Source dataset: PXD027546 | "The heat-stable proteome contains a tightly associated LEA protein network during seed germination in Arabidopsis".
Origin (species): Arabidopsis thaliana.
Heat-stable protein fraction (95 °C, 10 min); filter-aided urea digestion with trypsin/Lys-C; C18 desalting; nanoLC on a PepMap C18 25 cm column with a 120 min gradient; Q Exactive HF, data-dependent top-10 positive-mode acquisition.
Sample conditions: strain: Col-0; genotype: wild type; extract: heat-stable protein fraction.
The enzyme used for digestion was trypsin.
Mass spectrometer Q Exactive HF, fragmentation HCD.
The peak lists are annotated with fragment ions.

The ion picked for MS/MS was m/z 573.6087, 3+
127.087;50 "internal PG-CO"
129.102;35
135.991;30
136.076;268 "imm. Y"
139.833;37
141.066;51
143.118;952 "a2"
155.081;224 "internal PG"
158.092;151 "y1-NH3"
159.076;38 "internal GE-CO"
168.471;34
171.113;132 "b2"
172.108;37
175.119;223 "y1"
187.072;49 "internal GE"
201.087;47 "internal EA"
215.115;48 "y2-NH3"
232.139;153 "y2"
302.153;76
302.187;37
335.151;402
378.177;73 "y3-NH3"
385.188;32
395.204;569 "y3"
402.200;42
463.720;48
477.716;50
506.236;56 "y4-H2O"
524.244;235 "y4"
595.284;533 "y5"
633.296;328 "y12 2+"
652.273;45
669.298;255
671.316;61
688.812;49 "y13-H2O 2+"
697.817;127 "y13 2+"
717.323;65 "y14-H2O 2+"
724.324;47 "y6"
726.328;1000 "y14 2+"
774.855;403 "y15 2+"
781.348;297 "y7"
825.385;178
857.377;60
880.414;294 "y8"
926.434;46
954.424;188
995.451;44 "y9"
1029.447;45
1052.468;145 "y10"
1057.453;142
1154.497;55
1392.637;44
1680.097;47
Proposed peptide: GIPGEGRGDVGEAEYGR, very strong, 99%
Chemical formula: C71H111N23O27; Share of listed intensity explained: 76%; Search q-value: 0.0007; Order not shown by the fragments: G1-I2, G6-R7